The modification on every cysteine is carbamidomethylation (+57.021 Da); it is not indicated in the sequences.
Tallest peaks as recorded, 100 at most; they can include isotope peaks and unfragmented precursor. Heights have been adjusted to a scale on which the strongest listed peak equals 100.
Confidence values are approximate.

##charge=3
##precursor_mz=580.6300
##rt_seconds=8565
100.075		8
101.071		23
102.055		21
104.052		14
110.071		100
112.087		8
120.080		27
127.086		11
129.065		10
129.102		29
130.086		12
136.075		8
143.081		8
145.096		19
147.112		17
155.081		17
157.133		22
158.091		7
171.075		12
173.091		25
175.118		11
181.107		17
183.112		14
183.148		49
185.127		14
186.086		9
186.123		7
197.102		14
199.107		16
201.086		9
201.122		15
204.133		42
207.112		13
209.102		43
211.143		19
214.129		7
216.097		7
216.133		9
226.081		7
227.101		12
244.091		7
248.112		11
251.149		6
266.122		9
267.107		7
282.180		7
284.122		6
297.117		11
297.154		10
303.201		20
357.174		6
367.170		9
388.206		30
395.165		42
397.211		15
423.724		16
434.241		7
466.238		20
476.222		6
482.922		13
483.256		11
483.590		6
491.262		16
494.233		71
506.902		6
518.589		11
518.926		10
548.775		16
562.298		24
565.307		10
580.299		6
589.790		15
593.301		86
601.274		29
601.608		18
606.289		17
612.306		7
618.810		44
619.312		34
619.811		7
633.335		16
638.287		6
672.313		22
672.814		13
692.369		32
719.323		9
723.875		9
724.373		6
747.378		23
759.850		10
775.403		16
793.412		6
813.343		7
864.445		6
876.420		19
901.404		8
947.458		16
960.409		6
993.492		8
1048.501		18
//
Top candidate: HAGEVVVTAENAAGMVGK
Certainty: 0.99
Other contenders: none
Calculated mass: 1738.8672 Da; Precursor error: +0.5 ppm; Cleavages seen: 16 of 17; Observed mass: 1738.868 Da; Order taken from the database: H1-A2
Fragment annotation: int. AG-CO = 101.07, imm(E) = 102.06, imm(M) = 104.05, imm(H) = 110.07, int. AG = 129.07, y1-H2O = 129.10, y1-NH3 = 130.09, int. AA = 143.08, int. TA-CO = 145.10, y1 = 147.11, int. TA-H2O = 155.08, int. NA-CO = 158.09, int. TA = 173.09, a2 = 181.11, int. VT-H2O = 183.11, int. NA = 186.09, y2-H2O = 186.12, int. AE = 201.09, int. VT = 201.12, y2 = 204.13, b2 = 209.10, int. EN-CO = 216.10, int. EN-H2O = 226.08, int. EN = 244.09, b3-H2O = 248.11, b3 = 266.12, b6++ = 297.15, y3 = 303.20, int. AGEV = 357.17, a4 = 367.17, b8-H2O++ = 388.21, b4 = 395.17, b8++ = 397.21, b9-H2O++ = 423.72, y4 = 434.24, a5 = 466.24, b5-H2O = 476.22, y5 = 491.26, b5 = 494.23, y6 = 562.30, a6 = 565.31, b12++ = 589.79, b6 = 593.30, y7 = 633.34, b7 = 692.37, y8 = 747.38, b8-H2O = 775.40, b8 = 793.41, b9 = 864.45, y9 = 876.42, y10 = 947.46, b10 = 993.49, y11 = 1048.50

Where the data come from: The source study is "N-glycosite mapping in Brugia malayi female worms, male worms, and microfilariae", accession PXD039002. The sample was sourced from Brugia malayi. Conditions of this sample: material: whole worms; time: adult male; treatment: PNGase F deglycosylation in 18O water; extract: total tryptic peptides (no enrichment). Digested with trypsin. Instrument for these spectra: Q Exactive.